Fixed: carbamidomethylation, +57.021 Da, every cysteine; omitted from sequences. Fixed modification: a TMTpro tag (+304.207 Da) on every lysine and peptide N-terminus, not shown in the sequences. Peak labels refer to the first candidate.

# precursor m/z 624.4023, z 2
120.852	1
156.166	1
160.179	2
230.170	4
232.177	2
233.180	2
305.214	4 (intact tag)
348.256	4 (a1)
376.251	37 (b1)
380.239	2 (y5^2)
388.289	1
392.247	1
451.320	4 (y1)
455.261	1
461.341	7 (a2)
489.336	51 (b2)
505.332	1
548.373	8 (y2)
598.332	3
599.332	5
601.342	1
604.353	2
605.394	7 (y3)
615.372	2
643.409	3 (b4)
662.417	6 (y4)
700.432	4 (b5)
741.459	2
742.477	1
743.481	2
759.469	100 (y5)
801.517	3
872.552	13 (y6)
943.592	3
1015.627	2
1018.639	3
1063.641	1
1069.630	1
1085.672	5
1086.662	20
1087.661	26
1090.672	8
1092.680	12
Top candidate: AIPGGPK (very high)
Theoretical neutral mass: 1246.7895 Da
Error: +0.5 ppm
Explained intensity: 68%
Protein: Pre-mRNA-processing-splicing factor 8 (Prpf8, Q99PV0)
Protein positions: 272-278
Cleavage: one end was not made by the enzyme

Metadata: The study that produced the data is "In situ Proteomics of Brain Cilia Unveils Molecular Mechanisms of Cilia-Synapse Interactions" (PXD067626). Sampled organism(s): Mus musculus. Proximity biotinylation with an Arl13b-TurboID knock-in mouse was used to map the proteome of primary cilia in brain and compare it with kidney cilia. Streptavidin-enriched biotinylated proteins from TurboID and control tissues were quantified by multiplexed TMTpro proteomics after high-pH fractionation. Experimental condition: extract: streptavidin-enriched biotinylated proteins; fraction: fraction 9. Digestion: trypsin. Precursors were fragmented using HCD.